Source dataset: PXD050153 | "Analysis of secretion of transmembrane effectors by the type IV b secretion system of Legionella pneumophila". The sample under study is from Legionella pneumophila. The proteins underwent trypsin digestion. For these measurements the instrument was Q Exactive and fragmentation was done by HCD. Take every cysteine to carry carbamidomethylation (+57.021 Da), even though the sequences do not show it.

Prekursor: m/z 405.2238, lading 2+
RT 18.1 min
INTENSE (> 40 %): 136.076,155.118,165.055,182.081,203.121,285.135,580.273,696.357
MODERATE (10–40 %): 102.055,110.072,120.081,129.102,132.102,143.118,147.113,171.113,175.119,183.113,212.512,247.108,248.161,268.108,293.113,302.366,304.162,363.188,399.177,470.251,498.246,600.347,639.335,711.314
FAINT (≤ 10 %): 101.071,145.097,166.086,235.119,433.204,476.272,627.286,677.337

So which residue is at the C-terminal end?
K = lysine.

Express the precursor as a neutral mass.
808.433 Da, calculated as (m/z − 1.00728) × 2.

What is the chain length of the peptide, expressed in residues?
7 residues long.

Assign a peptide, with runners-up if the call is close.
LGYIDTK (0.99)

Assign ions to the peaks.
136.076	immonium Y
696.357	y6
248.161	y2
129.102	y1-H2O
363.188	y3
639.335	y5
171.113	b2
143.118	a2
147.113	y1
476.272	y4

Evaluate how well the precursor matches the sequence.
Against the calculated m/z of 405.2238, the error is 0.0 ppm.

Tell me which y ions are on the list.
y1, y2, y3, y4, y5 and y6.

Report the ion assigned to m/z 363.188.
The ion observed at m/z 363.188 is y3. It represents the last 3 residues (DTK), charge 1+.

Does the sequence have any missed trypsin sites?
No.